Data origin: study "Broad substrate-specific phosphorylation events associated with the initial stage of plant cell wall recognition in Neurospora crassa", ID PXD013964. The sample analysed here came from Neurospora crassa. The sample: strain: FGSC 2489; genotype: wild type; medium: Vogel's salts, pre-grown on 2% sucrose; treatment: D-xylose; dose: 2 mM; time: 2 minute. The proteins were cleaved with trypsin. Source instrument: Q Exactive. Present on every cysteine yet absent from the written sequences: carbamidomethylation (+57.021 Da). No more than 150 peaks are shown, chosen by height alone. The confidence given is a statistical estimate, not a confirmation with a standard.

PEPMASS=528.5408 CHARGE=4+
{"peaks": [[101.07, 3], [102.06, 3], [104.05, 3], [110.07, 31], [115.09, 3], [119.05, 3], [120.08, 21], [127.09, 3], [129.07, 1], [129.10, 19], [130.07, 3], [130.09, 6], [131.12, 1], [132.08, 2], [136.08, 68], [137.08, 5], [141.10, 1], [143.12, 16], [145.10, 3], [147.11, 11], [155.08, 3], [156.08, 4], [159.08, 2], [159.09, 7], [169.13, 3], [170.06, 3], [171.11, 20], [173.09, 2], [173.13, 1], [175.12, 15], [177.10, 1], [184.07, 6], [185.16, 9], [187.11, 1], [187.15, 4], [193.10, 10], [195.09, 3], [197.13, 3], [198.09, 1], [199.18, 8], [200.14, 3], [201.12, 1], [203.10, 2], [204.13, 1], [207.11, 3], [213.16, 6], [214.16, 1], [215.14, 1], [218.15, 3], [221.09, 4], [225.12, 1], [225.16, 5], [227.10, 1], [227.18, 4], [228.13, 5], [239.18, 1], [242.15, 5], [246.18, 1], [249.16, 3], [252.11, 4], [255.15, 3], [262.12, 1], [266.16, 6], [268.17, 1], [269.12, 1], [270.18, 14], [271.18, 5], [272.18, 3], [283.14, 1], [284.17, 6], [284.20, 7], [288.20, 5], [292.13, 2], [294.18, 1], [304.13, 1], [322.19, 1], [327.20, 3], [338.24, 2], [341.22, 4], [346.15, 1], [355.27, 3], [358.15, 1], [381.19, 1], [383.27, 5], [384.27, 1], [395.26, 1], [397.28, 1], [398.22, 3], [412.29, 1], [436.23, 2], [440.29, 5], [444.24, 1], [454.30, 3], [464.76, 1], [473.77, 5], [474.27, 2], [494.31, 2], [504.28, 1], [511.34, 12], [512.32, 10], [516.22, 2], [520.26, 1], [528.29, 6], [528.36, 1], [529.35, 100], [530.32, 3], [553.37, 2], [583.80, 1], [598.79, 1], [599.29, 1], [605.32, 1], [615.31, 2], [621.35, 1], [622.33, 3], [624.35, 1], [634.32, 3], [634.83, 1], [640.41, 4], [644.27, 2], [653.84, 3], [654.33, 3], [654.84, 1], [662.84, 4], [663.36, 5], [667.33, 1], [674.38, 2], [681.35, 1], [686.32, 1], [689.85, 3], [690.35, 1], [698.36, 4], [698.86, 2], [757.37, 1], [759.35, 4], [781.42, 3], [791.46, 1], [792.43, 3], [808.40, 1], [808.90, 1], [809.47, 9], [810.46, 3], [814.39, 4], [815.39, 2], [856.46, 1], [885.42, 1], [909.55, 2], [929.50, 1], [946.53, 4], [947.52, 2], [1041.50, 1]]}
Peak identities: 136.08 imm Y | 110.07 imm H | 171.11 b2 | 129.10 y1-H2O | 143.12 a2 | 270.18 b3 | 147.11 y1 | 193.10 GY-CO internal | 809.47 y7 | 185.16 VL-CO internal | 199.18 LI-CO internal | 284.20 AVL internal | 130.09 y1-NH3 | 213.16 VL internal | 266.16 y2-H2O | 284.17 y2 | 473.77 y8(2+) | 383.27 b4 | 137.08 imm Y iso1 | 242.15 IQ internal | 228.13 IN internal | 662.84 y12(2+) | 252.11 NH internal | 946.53 y8 | 221.09 GY internal | 698.36 y13(2+) | 227.18 LI internal | 792.43 y7-NH3 | 101.07 imm Q | 654.33 y12-NH3(2+) | 398.22 y3 | 355.27 a4 | 622.33 y5-NH3 | 689.85 y13-NH3(2+) | 653.84 y12-H2O(2+) | 634.32 y11(2+) | 195.09 HG internal | 474.27 y8(2+) iso1 | 553.37 b6 | 698.86 y13(2+) iso1 | 292.13 GYA internal | 436.23 HGIQ internal | 159.08 GT internal | 381.19 y3-NH3 | 358.15 GYH internal | 690.35 y13-NH3(2+) iso1 | 583.80 y10(2+) | 129.07 AG internal | 654.84 y12-NH3(2+) iso1 | 808.40 y15(2+) | 384.27 b4 iso1 | 634.83 y11(2+) iso1 | 929.50 y8-NH3 | 397.28 AVLI internal | 520.26 y14(3+) | 808.90 y15(2+) iso1
Putative peptide: VAVLIGYAGTGYHGIQINHK
Reliability: 0.99
Alternative assignments: none close
PTMs: none | Chemical formula: C97H151N27O26 | Precursor error: +0.8 ppm | Share of listed intensity explained: 49% | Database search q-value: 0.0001 | From protein: tRNA pseudouridine synthase 1 (NCU07528, U9W3P8) | Residues: 135-154 | Order taken from the database: V1-A2, G11-Y12, G14-I17